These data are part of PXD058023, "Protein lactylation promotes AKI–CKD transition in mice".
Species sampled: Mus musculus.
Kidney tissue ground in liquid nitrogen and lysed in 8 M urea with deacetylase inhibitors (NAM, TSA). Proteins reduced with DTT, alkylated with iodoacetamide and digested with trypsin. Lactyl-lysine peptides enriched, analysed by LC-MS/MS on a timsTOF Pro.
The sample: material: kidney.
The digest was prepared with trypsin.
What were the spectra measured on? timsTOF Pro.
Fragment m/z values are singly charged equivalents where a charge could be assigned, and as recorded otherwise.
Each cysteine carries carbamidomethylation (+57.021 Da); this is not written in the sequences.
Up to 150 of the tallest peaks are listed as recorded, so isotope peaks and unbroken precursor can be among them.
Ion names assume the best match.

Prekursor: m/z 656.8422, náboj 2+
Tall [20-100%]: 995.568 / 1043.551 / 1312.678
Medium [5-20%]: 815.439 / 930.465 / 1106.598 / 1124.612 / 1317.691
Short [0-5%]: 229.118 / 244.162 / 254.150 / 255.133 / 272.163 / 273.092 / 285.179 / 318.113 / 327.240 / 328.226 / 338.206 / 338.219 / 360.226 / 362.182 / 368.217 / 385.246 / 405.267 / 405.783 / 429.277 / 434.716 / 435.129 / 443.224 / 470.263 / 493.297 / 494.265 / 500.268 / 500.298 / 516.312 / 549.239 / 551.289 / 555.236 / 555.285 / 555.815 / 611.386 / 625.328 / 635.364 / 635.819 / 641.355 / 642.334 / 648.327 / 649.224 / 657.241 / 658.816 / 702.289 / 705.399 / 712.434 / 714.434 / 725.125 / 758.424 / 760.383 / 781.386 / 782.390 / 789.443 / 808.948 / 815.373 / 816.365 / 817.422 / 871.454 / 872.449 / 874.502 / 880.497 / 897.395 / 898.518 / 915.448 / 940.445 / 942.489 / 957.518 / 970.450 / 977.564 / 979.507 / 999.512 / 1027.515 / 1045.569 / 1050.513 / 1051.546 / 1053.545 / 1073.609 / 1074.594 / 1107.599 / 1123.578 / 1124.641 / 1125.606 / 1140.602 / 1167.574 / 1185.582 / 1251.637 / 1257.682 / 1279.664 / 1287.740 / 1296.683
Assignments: [(1312.678, "p+"), (995.568, "y7+"), (1106.598, "y8-H2O+"), (1124.612, "y8+"), (712.434, "y5+"), (977.564, "y7-H2O+"), (898.518, "y6+"), (611.386, "y4+"), (702.289, "b6+"), (648.327, "p-NH3++"), (880.497, "y6-H2O+"), (318.113, "b3+"), (1107.599, "y8-H2O+ isotope"), (1125.606, "y8+ isotope"), (815.373, "b7+")]
Assignment: GMEPWTLK[hydroxyisobutyryl]HK
Est. probability: 85%
Modifications: hydroxyisobutyrylation on K8
Calculated mass: 1311.6645 Da
Explained intensity: 58%
Bond coverage: 6 of 9
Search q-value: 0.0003
Protein match: Electron transfer flavoprotein-ubiquinone oxidoreductase, mitochondrial (Etfdh, Q921G7)
Protein positions: 479-488